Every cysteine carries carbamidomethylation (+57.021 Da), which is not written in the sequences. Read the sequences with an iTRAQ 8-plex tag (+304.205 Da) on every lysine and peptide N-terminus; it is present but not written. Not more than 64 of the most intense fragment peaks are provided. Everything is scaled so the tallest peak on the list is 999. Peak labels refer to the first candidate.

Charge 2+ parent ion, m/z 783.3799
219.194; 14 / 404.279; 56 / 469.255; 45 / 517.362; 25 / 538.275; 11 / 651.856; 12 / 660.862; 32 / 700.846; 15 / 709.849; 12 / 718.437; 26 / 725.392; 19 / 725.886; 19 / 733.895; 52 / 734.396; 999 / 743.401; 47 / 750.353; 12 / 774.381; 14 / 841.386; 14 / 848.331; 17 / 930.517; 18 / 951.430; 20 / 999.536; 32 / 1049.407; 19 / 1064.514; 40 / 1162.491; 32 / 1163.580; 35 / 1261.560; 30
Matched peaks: 469.255 y3 +FRF, 848.331 y6 +PDS[Phospho], 1049.407 y8 +SN, 1162.491 y9 +I, 404.279 b1 +V, 517.362 b2 +I, 718.437 b4 +SN, 930.517 b6 +PD, 700.846 b9^2 +S[Phospho]FR, 538.275 y4-H3PO4, 750.353 y6-H3PO4, 951.430 y8-H3PO4, 1064.514 y9-H3PO4, 999.536 b7-H3PO4, 651.856 b9-H3PO4^2, 734.396 precursor-H3PO4^2, 774.381 precursor-H2O^2
Best hit: VISNPDS[Phospho]FRF
Est. probability: 99%
Precursor neutral mass: 1564.745 Da; Order not fixed by the main ion series: S3-N4, P5-D6, F8-R9

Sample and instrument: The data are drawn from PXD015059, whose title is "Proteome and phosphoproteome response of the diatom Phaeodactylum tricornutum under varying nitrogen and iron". Organism of origin: Phaeodactylum tricornutum. Recorded for this sample: material: cells; fraction: fraction 1. Spectra from LTQ Orbitrap Velos.